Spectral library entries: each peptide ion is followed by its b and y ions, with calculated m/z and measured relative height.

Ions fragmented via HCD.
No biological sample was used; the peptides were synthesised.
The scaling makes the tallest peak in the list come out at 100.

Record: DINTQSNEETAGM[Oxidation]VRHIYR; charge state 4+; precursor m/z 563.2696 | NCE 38
	175.119,100 y1
	229.118,36 b2
	338.182,13 y2
	343.161,11 b3
	422.251,4 y6++
	444.209,13 b4
	451.266,4 y3
	524.279,31 y8++
	559.798,38 y9++
	588.325,17 y4
	610.322,62 y10++
	674.843,25 y11++
	739.364,14 y12++
	796.386,7 y13++
	839.902,13 y14++

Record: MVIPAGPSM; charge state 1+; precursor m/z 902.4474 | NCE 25
	231.116,4 b2
	237.090,1 y2
	334.143,4 y3
	344.200,3 b3
	391.165,7 y4
	441.253,2 b4
	462.202,1 y5
	512.290,2 b5
	559.254,100 y6
	569.312,7 b6
	666.364,1 b7
	672.339,10 y7
	753.396,1 b8

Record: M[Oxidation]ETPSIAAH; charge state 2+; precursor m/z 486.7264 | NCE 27
	156.077,35 y1
	227.114,14 y2
	277.085,67 b2
	298.151,23 y3
	348.687,5 y7++
	378.133,38 b3
	411.235,6 y4
	475.186,1 b4
	498.267,9 y5
	562.218,1 b5
	595.320,100 y6
	675.302,1 b6
	696.367,36 y7
	746.339,1 b7
	817.376,2 b8
	825.410,5 y8

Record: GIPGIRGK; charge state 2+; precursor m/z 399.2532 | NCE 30
	147.113,1 y1
	171.113,4 b2
	204.134,1 y2
	265.674,1 y5++
	268.166,1 b3
	314.200,100 y6++
	325.187,1 b4
	360.235,1 y3
	370.742,1 y7++
	473.319,3 y4
	530.341,21 y5
	627.394,37 y6

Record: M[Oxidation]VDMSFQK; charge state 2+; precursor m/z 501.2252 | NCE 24
	147.113,12 y1
	247.111,23 b2
	275.171,6 y2
	362.138,14 b3
	378.173,1 y6++
	422.240,8 y3
	509.272,19 y4
	580.211,3 b5
	640.312,21 y5
	727.279,2 b6
	755.339,100 y6
	854.408,19 y7